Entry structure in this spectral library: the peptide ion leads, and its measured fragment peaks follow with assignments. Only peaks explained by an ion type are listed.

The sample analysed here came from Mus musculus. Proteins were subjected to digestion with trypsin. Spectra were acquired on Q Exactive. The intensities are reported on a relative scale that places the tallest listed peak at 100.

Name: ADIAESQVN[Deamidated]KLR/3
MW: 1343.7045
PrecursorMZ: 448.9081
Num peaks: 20
157.1342 6 int IA-CO
159.0769 13 a2
173.0929 24 int AE-CO
175.1194 32 y1
185.1290 7 int IA
187.0717 9 b2
201.0875 27 int AE
201.1239 25 int DI-CO
216.0984 22 int SQ
229.1187 5 int DI
288.2033 13 y2
416.2992 77 y3
423.2477 25 y7²⁺
478.7624 12 y8-H2O²⁺
523.2859 46 y9²⁺
531.3259 100 y4
630.3940 50 y5
758.4548 18 y6
845.4854 50 y7
1045.5643 10 y9
Est. probability: 0.99

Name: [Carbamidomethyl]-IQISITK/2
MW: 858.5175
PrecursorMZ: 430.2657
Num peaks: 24
130.0867 7 y1-NH3
143.1181 100 a1
147.1130 11 y1
173.1288 5 int IS-CO
197.1288 8 int IT-H2O
201.1233 5 int IS
214.1552 6 int QI-CO
215.1395 4 int IT
230.1502 10 y2-H2O
242.1497 6 int QI
248.1607 34 y2
299.1716 14 b2
302.1710 5 int SIT
311.1716 7 int QIS-H2O
329.1823 5 int QIS
361.2448 9 y3
412.2559 4 b3
448.2773 34 y4
481.2770 7 b4-H2O
543.3506 3 y5-H2O
561.3612 42 y5
671.4113 10 y6-H2O
672.3930 27 y6-NH3
689.4204 17 y6
Est. probability: 0.90